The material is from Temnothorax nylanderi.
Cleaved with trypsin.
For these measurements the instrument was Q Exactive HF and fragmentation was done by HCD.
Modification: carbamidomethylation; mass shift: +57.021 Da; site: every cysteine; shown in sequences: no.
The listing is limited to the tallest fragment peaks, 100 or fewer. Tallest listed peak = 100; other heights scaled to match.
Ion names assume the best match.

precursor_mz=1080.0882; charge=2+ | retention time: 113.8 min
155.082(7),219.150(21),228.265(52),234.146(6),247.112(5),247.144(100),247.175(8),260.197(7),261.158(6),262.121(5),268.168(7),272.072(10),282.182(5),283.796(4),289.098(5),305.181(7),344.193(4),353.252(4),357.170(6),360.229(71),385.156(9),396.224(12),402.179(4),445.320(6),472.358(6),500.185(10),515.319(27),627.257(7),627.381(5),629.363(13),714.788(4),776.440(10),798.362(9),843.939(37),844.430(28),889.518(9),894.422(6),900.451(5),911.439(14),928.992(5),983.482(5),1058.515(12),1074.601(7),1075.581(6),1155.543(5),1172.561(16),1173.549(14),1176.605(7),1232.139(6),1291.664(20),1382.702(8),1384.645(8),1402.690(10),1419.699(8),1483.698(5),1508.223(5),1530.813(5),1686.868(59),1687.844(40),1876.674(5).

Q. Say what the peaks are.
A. 234.146 is y2; 305.181 is y3; 515.319 is y5; 629.363 is y6; 776.440 is y7; 889.518 is y8; 1074.601 is y10; 1291.664 is y12; 1419.699 is y13; 1686.868 is y16; 843.939 is y16 2+; 247.144 is b2; 360.229 is b3; 627.381 is b6; 1530.813 is b14; 1402.690 is y13-NH3; 219.150 is a2; 155.082 is int(PG); 261.158 is int(FL); 262.121 is int(FN); 268.168 is int(LPG); 282.182 is int(PLA); 396.224 is int(PGIQ)

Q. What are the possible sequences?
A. VFLLPGIQGCGQIFNPLASK - 0.99

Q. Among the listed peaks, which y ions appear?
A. y2, y3, y5, y6, y7, y8, y10, y12, y13 and y16.

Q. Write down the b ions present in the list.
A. b2, b3, b6 and b14.

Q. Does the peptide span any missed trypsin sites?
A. No, none.